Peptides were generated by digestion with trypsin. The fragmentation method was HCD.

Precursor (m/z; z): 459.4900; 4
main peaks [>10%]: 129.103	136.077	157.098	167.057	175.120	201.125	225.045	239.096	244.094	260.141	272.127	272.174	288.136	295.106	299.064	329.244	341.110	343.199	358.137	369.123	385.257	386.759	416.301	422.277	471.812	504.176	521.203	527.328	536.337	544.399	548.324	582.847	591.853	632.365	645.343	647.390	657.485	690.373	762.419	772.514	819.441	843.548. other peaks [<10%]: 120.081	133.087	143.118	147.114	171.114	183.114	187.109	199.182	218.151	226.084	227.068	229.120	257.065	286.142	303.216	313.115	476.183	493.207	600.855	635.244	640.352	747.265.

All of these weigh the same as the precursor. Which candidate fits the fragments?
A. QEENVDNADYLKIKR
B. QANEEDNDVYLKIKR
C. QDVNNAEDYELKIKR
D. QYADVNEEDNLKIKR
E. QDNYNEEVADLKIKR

(E)

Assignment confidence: secure, 99%
Interpreted peaks: 136.077 = Imm-Y, 143.118 = int VA-CO, 171.114 = int VA, 175.120 = y1, 201.125 = int EV-CO, 226.084 = b2-H2O, 227.068 = b2-NH3, 229.120 = int EV, 244.094 = b2, 286.142 = int VAD, 303.216 = y2, 329.244 = y5++, 341.110 = b3-NH3, 358.137 = b3, 386.759 = y6++, 416.301 = y3, 422.277 = y7++, 471.812 = y8++, 493.207 = a4, 504.176 = b4-NH3, 521.203 = b4, 527.328 = y9-H2O++, 536.337 = y9++, 544.399 = y4, 591.853 = y10-H2O++, 600.855 = y10++, 635.244 = b5, 657.485 = y5, 747.265 = b6-NH3, 772.514 = y6, 843.548 = y7